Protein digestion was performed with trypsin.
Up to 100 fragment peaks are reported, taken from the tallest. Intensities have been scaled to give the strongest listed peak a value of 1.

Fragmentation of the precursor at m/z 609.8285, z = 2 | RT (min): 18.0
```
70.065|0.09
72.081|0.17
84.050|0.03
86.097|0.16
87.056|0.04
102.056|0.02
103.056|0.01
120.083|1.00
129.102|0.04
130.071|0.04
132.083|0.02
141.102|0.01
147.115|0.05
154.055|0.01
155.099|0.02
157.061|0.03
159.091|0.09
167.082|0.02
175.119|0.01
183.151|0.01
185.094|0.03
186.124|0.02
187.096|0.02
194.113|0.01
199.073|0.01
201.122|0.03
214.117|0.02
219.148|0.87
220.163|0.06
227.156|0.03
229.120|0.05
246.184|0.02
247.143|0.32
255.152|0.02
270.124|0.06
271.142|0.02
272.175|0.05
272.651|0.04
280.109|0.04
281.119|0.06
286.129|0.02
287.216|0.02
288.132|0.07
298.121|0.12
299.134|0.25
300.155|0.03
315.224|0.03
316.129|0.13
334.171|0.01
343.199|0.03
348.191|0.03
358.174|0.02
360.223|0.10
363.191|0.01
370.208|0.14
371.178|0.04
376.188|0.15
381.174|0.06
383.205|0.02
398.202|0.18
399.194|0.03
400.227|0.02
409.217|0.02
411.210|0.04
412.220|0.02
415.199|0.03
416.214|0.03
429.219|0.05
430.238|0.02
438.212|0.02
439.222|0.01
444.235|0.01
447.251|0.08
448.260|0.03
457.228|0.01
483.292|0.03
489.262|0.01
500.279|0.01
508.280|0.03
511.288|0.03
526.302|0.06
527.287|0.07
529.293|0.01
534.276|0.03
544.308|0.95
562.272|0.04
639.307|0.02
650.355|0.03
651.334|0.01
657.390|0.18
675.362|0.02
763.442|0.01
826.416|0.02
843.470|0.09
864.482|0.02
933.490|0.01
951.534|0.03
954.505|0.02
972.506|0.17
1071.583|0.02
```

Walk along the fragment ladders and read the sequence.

The precursor sits at m/z 609.8285 with charge 2+, so the neutral mass is 1217.642 Da.

From a start of water plus a proton (19.018), the y ions read from the C-terminal end:
y1 147.115: +128.097 = K
y2 246.184: +99.069 = V
y3 360.223: +114.039 = N
y4 447.251: +87.028 = S
y5 544.308: +97.057 = P
y6 657.390: +113.082 = L/I
y7 843.470: +186.080 = W
y8 972.506: +129.036 = E
y9 1071.583: +99.077 = V
Delta (MH+ - last y): 147.07 = F

b-ion series, N-terminus onward, starting at 1.007 (a proton):
b2 247.143: +246.136 = tentatively F + V, order unknown
b3 376.188: +129.045 = E
b4 562.272: +186.084 = W
b5 675.362: +113.090 = L/I

The peptide assignment is FVEWIPSNVK, for which the calculated mass is 1217.644 Da. Caveat: nothing in these steps tells L from I.

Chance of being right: 0.99
Fragment annotation: [(70.065, "Imm-P"), (72.081, "Imm-V"), (86.097, "Imm-L/I"), (87.056, "Imm-N"), (102.056, "Imm-E"), (120.083, "Imm-F"), (129.102, "y1-H2O"), (147.115, "y1"), (159.091, "Imm-W"), (167.082, "internal PS-H2O"), (185.094, "internal PS"), (186.124, "internal NV-CO"), (201.122, "internal VE-CO"), (214.117, "internal NV"), (219.148, "a2"), (229.120, "internal VE"), (246.184, "y2"), (247.143, "b2"), (272.651, "y5²⁺"), (281.119, "internal PSN-H2O"), (288.132, "internal EW-CO"), (298.121, "internal EW-H2O"), (299.134, "internal PSN"), (316.129, "internal EW"), (343.199, "y3-NH3"), (348.191, "a3"), (358.174, "b3-H2O"), (360.223, "y3"), (376.188, "b3"), (398.202, "internal PSNV"), (412.220, "internal IPSN"), (415.199, "internal VEW"), (429.219, "internal EWI"), (430.238, "y4-NH3"), (447.251, "y4"), (448.260, "y4+i"), (526.302, "y5-H2O"), (527.287, "y5-NH3"), (534.276, "a4"), (544.308, "y5"), (562.272, "b4"), (657.390, "y6"), (675.362, "b5"), (826.416, "y7-NH3"), (843.470, "y7"), (954.505, "y8-H2O"), (972.506, "y8"), (1071.583, "y9")]